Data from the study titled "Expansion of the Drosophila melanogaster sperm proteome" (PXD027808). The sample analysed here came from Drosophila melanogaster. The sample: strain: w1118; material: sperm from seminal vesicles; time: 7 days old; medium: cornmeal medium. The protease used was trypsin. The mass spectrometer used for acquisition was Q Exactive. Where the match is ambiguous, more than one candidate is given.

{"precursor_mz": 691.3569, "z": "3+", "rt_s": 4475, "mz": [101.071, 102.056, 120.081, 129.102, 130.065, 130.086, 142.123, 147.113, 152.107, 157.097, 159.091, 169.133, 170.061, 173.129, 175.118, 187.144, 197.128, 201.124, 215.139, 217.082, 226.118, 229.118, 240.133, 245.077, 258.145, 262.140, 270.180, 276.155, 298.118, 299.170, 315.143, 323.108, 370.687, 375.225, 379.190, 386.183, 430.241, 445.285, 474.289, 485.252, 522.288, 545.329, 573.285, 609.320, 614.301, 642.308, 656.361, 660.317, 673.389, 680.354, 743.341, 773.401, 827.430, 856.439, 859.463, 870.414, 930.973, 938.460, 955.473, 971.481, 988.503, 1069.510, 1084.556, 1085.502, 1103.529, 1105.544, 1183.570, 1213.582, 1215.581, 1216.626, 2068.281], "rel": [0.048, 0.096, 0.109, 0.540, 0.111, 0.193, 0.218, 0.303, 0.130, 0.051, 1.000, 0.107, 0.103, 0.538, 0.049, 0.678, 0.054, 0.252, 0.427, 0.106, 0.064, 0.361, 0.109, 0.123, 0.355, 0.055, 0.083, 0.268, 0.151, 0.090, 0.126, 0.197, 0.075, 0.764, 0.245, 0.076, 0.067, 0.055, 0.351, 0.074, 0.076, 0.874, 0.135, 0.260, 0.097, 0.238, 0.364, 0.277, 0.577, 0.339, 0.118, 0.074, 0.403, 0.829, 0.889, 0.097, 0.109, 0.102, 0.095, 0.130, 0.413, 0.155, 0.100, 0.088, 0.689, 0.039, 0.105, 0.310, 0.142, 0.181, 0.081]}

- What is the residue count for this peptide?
  Peptide length = 18 residues.

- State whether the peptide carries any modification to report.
  None.

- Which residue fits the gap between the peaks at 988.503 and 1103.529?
  Spacing 115.026 -> aspartate (D), residue mass 115.027.

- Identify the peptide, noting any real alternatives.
  LTDDKSPVLDEWQAVVEK, 99%

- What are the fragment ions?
  101.071 = immonium Q, 102.056 = immonium E, 129.102 = y1-H2O, 130.086 = y1-NH3, 147.113 = y1, 159.091 = immonium W, 187.144 = a2, 197.128 = b2-H2O, 201.124 = int LD-CO, 215.139 = b2, 217.082 = int TD, 229.118 = int LD, 245.077 = int DE, 258.145 = y2-H2O, 270.180 = int AVV, 276.155 = y2, 299.170 = int QAV, 315.143 = int WQ, 375.225 = y3, 379.190 = b7²⁺, 386.183 = int WQA, 430.241 = y7²⁺, 474.289 = y4, 485.252 = int WQAV, 545.329 = y5, 573.285 = b5, 642.308 = b6-H2O, 656.361 = y6-NH3, 660.317 = b6, 673.389 = y6, 856.439 = b8, 859.463 = y7, 971.481 = y8-NH3, 988.503 = y8, 1084.556 = b10, 1103.529 = y9, 1213.582 = b11, 1216.626 = y10

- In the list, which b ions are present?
  b2, b5, b6, b7, b8, b10 and b11.

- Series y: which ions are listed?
  y1, y2, y3, y4, y5, y6, y7, y8, y9 and y10.